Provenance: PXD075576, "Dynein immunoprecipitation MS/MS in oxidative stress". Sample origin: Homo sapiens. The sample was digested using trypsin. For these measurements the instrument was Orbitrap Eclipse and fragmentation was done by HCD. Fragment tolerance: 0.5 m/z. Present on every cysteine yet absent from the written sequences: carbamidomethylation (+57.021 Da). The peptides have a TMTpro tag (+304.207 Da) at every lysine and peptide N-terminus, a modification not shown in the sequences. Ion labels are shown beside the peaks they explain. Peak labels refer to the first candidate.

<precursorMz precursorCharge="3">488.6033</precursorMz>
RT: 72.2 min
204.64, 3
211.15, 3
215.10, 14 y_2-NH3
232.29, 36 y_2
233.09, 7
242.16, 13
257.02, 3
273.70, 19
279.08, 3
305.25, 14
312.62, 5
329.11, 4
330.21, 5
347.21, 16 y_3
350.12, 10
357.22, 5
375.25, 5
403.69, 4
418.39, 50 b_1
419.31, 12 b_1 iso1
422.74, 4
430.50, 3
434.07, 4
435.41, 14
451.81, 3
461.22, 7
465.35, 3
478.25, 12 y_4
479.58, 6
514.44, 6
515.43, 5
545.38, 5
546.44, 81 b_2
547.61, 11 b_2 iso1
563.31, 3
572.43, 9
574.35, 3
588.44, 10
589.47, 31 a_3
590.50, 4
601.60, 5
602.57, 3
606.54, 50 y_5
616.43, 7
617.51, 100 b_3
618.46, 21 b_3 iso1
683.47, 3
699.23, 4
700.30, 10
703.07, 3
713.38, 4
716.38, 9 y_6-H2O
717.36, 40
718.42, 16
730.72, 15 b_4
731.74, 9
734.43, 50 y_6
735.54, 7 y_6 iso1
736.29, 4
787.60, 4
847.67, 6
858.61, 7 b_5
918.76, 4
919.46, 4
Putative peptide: LQALQQMDGR (near certain, 99%)
Mods: only the fixed ones | Precursor error: -0.4 ppm | Intensity explained: 62% | Cleavages seen: 8 of 9 | Protein: Golgin subfamily A member 4 (GOLGA4, Q13439) | Protein's organism: Homo sapiens | Precursor neutral mass: 1462.788 Da | Stretches of unproven order: G9-R10